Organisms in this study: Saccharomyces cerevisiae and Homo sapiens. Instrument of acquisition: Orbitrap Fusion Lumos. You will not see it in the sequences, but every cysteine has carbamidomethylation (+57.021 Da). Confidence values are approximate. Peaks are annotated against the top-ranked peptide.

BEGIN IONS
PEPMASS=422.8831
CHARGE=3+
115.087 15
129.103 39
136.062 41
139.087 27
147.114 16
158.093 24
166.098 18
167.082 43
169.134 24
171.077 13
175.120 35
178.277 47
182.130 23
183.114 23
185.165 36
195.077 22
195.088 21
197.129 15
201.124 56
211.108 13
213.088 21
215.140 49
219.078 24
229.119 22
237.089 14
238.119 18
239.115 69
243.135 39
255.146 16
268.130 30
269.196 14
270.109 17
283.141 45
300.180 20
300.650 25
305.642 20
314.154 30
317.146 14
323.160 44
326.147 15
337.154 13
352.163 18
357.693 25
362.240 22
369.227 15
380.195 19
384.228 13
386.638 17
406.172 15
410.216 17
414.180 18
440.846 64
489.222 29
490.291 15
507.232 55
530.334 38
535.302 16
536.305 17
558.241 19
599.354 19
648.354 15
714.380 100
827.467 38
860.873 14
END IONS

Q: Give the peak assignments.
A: y1 +K = 147.114, y3 +SK = 362.240, y5 +PA = 530.334, b2 +IE = 243.135, y1-H2O = 129.103, y6-H3PO4 = 599.354, y6-H3PO4²⁺ = 300.180, y7-H3PO4 = 714.380, y7-H3PO4²⁺ = 357.693, y8-H3PO4 = 827.467, a2 = 215.140, int. PASK = 384.228

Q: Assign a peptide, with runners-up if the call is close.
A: IEVLDS[+79.9663]PASKK (confidence 0.99)